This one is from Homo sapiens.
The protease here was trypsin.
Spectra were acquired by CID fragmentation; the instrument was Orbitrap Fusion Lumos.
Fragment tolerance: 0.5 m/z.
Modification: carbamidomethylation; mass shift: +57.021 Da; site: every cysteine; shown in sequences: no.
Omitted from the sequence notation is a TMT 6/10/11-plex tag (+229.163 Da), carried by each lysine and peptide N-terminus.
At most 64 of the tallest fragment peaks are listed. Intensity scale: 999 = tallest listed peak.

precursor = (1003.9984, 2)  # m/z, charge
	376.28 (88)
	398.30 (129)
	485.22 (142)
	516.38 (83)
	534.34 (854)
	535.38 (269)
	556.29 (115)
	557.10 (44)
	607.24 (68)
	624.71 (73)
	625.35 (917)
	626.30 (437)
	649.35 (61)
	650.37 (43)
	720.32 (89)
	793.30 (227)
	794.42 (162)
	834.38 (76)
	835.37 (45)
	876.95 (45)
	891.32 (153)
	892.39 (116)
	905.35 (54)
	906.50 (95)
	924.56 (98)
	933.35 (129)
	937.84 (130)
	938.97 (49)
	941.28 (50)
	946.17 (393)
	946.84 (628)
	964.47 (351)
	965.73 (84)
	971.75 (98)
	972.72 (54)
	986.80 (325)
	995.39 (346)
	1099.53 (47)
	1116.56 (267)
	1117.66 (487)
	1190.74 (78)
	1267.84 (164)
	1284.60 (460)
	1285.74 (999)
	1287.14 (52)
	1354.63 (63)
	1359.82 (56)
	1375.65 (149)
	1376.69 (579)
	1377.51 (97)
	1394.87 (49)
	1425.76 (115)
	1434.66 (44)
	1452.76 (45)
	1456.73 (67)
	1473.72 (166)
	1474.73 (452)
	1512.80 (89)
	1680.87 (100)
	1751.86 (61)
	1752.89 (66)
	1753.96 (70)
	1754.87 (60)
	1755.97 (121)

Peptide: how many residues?
The peptide is 16 residues long.

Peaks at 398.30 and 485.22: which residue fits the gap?
Taking the difference yields 86.92, in agreement with serine (S), residue mass 87.03.

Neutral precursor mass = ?
2005.982 Da, which is the difference m/z − 1.00728 multiplied by 2.

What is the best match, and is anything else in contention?
PASAS[Phospho]PAPNANADGTK
Confidence: 99%

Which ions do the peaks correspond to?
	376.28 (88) [y1]
	398.30 (129) [b2]
	485.22 (142) [b3]
	516.38 (83) [y3-H2O]
	534.34 (854) [y3]
	535.38 (269) [y3 isotope]
	556.29 (115) [b4]
	557.10 (44) [b4 isotope]
	607.24 (68) [?]
	624.71 (73) [?]
	625.35 (917) [b5-H3PO4]
	626.30 (437) [b5-H3PO4 isotope]
	649.35 (61) [y4]
	650.37 (43) [?]
	720.32 (89) [y5]
	793.30 (227) [b7-H3PO4]
	794.42 (162) [?]
	834.38 (76) [y6]
	835.37 (45) [y6 isotope]
	876.95 (45) [?]
	891.32 (153) [b7]
	892.39 (116) [?]
	905.35 (54) [y7]
	906.50 (95) [?]
	924.56 (98) [?]
	933.35 (129) [?]
	937.84 (130) [?]
	938.97 (49) [?]
	941.28 (50) [?]
	946.17 (393) [?]
	946.84 (628) [?]
	964.47 (351) [?]
	965.73 (84) [?]
	971.75 (98) [?]
	972.72 (54) [?]
	986.80 (325) [?]
	995.39 (346) [p-H2O++]
	1099.53 (47) [y9-NH3]
	1116.56 (267) [y9]
	1117.66 (487) [?]
	1190.74 (78) [?]
	1267.84 (164) [?]
	1284.60 (460) [y11]
	1285.74 (999) [?]
	1287.14 (52) [?]
	1354.63 (63) [?]
	1359.82 (56) [?]
	1375.65 (149) [b13-H3PO4]
	1376.69 (579) [?]
	1377.51 (97) [?]
	1394.87 (49) [?]
	1425.76 (115) [?]
	1434.66 (44) [y12-NH3]
	1452.76 (45) [?]
	1456.73 (67) [b13-NH3]
	1473.72 (166) [b13]
	1474.73 (452) [?]
	1512.80 (89) [b14-H2O]
	1680.87 (100) [y15]
	1751.86 (61) [?]
	1752.89 (66) [?]
	1753.96 (70) [?]
	1754.87 (60) [?]
	1755.97 (121) [?]

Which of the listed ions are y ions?
y1, y3, y4, y5, y6, y7, y9, y11 and y15.

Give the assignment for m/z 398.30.
The ion observed at m/z 398.30 is b2. It represents the first 2 residues (PA), charge 1+.

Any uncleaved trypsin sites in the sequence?
There are none.